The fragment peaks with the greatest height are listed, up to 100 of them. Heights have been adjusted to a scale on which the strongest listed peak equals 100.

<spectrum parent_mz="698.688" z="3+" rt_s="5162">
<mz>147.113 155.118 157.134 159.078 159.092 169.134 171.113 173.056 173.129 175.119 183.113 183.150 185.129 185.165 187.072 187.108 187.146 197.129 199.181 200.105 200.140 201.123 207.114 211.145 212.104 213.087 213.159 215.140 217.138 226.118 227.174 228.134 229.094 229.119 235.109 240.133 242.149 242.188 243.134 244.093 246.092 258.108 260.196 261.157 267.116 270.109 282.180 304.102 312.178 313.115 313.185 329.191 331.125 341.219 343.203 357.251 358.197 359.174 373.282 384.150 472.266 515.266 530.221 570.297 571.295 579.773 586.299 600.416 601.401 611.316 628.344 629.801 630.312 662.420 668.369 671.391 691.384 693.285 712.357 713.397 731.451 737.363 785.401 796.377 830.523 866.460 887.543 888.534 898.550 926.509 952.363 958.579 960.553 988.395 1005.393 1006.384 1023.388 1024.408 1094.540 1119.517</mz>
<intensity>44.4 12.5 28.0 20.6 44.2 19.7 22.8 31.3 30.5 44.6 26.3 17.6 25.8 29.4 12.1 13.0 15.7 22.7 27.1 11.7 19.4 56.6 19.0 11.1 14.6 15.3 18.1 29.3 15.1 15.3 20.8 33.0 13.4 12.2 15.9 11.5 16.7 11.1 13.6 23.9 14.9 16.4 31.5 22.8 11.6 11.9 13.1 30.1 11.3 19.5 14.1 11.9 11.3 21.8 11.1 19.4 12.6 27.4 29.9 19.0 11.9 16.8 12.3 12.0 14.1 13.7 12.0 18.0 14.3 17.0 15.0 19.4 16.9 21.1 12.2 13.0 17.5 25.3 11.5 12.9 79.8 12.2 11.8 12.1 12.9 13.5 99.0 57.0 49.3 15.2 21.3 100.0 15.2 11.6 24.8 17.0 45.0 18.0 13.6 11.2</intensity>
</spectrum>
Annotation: 958.58 is y9, 887.54 is y8, 731.45 is y6, 1023.39 is b11, 147.11 is y1, 228.13 is AGV internal, 260.20 is y2, 173.06 is b2, 373.28 is y3, 359.17 is MNI internal, 693.29 is b7, 1005.39 is b11-H2O, 244.09 is b3, 341.22 is NII internal, 952.36 is b10, 313.12 is b4-H2O, 384.15 is b5-H2O, 600.42 is y5, 1006.38 is b11-NH3, 242.15 is IAG internal, 187.15 is y3^2+, 313.19 is AIAG internal, 830.52 is y7, 530.22 is b6, 331.13 is b4, 242.19 is y2-H2O
Leading candidate: DGASAQYGSDAIAGVMNIILK
Est. probability: 99%
Mods: none
Chemical formula: C90H148N24O31S
Monoisotopic mass: 2093.0463 Da
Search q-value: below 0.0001
Residues the ladder does not order: D1-G2, A5-Q6, G8-D10, N17-I18

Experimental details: Taxonomy: Maribacter sp. MAR_2009_72. The peptides come from proteins digested with trypsin. Spectra were acquired by HCD fragmentation; the instrument was Q Exactive HF.